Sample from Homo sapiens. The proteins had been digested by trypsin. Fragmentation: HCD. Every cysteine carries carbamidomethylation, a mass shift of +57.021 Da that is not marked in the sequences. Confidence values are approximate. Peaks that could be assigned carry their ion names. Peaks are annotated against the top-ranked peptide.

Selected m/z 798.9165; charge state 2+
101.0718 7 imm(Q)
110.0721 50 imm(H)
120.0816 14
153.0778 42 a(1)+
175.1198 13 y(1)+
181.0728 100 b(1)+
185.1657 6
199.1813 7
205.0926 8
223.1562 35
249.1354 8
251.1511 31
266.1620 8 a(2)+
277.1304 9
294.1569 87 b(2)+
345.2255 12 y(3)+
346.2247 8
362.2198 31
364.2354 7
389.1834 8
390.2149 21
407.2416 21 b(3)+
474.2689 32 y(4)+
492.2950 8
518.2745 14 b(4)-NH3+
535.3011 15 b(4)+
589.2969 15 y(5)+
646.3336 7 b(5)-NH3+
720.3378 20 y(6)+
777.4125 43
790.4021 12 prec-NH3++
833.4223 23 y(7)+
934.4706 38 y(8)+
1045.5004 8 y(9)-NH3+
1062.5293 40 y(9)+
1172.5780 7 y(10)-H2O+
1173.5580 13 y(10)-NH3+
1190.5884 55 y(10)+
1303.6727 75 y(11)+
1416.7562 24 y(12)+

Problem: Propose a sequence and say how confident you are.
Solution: [Carbamyl]-HILQQTLMDEGLR
Probability correct: 99%

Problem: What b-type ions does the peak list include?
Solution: b1, b2, b3 and b4.

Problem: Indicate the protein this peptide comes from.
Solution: NGFI-A-binding protein 2 (NAB2, Q15742), residues 453 to 465.